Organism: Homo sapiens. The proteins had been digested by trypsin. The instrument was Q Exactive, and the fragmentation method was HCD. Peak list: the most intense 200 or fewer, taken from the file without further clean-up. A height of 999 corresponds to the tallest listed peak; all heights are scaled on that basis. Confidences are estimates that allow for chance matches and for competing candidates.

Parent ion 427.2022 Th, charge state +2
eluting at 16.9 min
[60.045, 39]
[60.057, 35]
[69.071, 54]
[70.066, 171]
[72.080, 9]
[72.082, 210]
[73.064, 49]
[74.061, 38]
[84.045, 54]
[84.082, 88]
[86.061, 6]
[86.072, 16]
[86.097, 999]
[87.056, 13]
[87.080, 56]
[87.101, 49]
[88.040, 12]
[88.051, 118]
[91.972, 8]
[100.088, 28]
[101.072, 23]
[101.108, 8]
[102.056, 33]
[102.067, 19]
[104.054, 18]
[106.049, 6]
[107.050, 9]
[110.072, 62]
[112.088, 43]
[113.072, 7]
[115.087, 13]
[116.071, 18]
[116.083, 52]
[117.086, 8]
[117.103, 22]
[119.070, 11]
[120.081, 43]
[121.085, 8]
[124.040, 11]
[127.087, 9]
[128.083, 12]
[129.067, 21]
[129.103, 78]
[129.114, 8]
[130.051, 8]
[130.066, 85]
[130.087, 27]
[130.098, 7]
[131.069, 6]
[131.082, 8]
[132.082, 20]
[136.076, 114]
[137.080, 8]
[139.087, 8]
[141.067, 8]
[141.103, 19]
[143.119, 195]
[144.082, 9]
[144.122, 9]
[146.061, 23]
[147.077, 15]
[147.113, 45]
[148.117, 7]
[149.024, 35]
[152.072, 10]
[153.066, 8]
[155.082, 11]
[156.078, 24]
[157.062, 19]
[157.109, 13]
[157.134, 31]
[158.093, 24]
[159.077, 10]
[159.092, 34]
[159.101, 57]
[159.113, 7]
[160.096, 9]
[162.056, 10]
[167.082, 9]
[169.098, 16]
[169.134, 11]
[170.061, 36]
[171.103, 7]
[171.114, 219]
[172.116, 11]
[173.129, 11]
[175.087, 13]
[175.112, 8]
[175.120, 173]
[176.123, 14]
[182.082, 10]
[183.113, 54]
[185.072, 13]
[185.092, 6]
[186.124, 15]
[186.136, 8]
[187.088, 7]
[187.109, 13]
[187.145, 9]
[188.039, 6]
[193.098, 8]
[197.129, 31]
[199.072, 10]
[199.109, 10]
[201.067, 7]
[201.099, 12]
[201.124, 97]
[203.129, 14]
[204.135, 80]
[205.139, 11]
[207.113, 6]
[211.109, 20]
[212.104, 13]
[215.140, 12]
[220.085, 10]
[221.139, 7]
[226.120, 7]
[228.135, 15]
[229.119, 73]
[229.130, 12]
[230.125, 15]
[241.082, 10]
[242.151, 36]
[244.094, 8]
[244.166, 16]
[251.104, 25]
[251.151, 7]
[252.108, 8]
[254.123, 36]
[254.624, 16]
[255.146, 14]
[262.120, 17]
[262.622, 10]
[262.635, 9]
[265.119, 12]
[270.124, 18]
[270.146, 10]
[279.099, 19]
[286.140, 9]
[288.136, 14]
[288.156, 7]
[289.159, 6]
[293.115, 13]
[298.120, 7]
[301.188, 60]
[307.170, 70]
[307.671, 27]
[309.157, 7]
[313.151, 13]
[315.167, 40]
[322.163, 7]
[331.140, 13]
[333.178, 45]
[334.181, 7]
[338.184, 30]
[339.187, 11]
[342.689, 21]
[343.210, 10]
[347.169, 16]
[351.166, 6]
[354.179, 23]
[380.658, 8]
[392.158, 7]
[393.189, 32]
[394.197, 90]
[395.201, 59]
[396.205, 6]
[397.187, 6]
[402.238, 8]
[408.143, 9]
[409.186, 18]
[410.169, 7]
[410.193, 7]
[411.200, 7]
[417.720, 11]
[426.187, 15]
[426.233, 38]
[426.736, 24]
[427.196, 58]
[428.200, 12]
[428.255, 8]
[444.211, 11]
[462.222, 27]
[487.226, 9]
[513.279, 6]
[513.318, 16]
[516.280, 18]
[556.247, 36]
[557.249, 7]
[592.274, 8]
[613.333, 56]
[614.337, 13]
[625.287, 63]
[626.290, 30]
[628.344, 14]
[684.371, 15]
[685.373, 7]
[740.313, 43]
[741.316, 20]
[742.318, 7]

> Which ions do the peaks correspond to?
y1 +K = 147.113, y2 +G = 204.135, y3 +E = 333.178, y4 +E = 462.222, y5 +Y = 625.287, y6 +D = 740.313, b2 +ID = 229.119, y1-H2O = 129.103, y1-NH3 = 130.087, y2-H2O = 186.124, y2-NH3 = 187.109, y3-H2O = 315.167, y4-H2O = 444.211, b2-H2O = 211.109, a2 = 201.124, internal DYE = 408.143, E-H2O immonium = 84.045, K-NH3 immonium = 84.082, L/I immonium = 86.097, D immonium = 88.040, K immonium = 101.108, E immonium = 102.056, Y immonium = 136.076, L/I immonium 13C = 87.101, Y immonium 13C = 137.080, y1 13C = 148.117, y2 13C = 205.139, b2 13C = 230.125, y3 13C = 334.181, y5 13C = 626.290, y6 13C = 741.316, y6 13C2 = 742.318

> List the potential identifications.
  IDYEEGK (prob. 99%)

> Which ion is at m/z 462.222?
Identity of m/z 462.222: y4 - the last 4 residues (EEGK), charge 1+.

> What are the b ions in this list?
b2.

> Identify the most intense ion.
m/z 86.097 represents L/I immonium, namely the immonium ion of leucine or isoleucine.

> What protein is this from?
PHD finger protein 20-like protein 1 (PHF20L1, A8MW92), residues 36 to 42 (other genes whose proteins hold it: 1).